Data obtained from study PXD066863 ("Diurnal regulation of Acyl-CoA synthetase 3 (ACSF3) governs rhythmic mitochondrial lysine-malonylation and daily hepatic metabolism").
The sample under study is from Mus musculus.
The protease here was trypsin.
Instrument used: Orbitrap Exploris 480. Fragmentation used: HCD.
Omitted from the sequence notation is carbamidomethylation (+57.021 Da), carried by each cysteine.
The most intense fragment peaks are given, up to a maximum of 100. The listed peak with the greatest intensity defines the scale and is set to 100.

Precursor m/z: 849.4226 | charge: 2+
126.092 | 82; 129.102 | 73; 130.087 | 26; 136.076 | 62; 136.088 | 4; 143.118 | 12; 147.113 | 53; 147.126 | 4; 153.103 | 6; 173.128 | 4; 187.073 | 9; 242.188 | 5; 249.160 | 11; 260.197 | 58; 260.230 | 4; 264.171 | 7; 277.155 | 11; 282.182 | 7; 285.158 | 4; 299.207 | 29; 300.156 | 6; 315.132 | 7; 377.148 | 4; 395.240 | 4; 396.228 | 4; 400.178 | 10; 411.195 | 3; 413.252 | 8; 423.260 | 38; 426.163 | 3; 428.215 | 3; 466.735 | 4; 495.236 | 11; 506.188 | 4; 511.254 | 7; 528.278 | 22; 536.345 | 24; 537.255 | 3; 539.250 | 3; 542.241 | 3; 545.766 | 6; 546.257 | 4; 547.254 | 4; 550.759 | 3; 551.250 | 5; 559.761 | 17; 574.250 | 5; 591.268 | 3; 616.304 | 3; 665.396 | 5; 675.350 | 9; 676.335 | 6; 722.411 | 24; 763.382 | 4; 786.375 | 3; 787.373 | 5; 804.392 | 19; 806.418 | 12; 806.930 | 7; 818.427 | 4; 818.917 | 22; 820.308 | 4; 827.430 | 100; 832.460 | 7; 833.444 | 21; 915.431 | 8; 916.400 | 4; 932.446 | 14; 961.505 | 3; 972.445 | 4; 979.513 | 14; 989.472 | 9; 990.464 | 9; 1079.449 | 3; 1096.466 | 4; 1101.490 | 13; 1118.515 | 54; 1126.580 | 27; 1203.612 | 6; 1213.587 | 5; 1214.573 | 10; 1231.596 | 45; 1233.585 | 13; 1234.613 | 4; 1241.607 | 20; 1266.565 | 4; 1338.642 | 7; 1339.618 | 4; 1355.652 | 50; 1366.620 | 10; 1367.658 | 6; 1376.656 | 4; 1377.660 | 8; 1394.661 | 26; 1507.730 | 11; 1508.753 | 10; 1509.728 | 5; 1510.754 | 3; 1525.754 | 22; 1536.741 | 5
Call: K[Malonyl]KNDFEQGELYLK, 55%; KK[Malonyl]NDFEQGELYLK, 40%
The peaks do not settle the modification site.
Protein match: Serine beta-lactamase-like protein LACTB, mitochondrial (Lactb, Q9EP89); Residues: 287-299; Protein's organism: Mus musculus; Neutral mass: 1696.831 Da
Fragment annotation for the first candidate:
129.10  y1-H2O
130.09  y1-NH3
136.08  imm(Y)
147.11  y1
242.19  y2-H2O
260.20  y2
300.16  GEL internal
315.13  EQG internal
377.15  NDF internal
423.26  y3
428.22  QGEL internal
506.19  NDFE internal
536.35  y4
722.41  y6
832.46  y7-H2O
833.44  y7-NH3
961.51  y8-H2O
979.51  y8
1126.58  y9
1241.61  y10
1355.65  y11